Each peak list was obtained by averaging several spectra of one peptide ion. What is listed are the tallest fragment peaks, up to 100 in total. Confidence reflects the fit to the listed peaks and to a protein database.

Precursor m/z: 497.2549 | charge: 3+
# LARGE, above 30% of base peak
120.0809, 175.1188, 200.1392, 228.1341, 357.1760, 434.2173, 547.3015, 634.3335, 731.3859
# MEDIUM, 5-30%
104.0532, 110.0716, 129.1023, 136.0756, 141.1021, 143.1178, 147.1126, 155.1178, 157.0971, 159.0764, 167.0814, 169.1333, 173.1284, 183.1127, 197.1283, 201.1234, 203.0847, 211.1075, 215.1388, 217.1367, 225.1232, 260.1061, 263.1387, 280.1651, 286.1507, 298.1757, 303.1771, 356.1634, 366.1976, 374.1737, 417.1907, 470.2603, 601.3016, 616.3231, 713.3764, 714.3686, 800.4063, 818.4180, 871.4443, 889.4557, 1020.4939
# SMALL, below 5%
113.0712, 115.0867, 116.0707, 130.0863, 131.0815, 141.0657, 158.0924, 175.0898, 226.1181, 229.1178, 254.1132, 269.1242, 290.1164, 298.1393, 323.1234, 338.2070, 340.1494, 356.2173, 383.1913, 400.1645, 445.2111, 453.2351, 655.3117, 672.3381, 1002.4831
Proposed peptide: NIELMASPSIMQR [near certain]
Molecular formula: C62H108N18O20S2; Calculated monoisotopic mass: 1488.7429 Da; Matched intensity: 75%; Bonds covered: 11 of 12; Protein: Glutathione-binding protein GsiB (gsiB, P75797); Organism: Escherichia coli
What each peak is:
104.05,M immonium
131.08,int. AS-CO
141.07,int. AS-H2O
158.09,y1-NH3
159.08,int. AS
173.13,int. SI-CO
175.09,int. MA-CO
175.12,y1
183.11,int. SI-H2O
200.14,a2
201.12,int. SI
203.08,int. MA
211.11,b2-NH3
228.13,b2
260.11,int. MQ
280.17,int. PSI-H2O
286.15,y2-NH3
290.12,int. MAS
298.18,int. PSI
303.18,y2
338.21,int. IEL-H2O
340.15,b3-NH3
356.16,int. ELM-H2O
356.22,int. IEL
357.18,b3
366.20,y6++
374.17,int. ELM
417.19,y3-NH3
434.22,y3
445.21,int. ELMA
453.24,b4-NH3
470.26,b4
547.30,y4
601.30,b5
616.32,y5-H2O
634.33,y5
655.31,b6-NH3
672.34,b6
713.38,y6-H2O
714.37,y6-H2O isotope
731.39,y6
800.41,y7-H2O
818.42,y7
871.44,y8-H2O
889.46,y8
1002.48,y9-H2O
1020.49,y9

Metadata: This one is from Escherichia coli. The peptide ions were fragmented by HCD.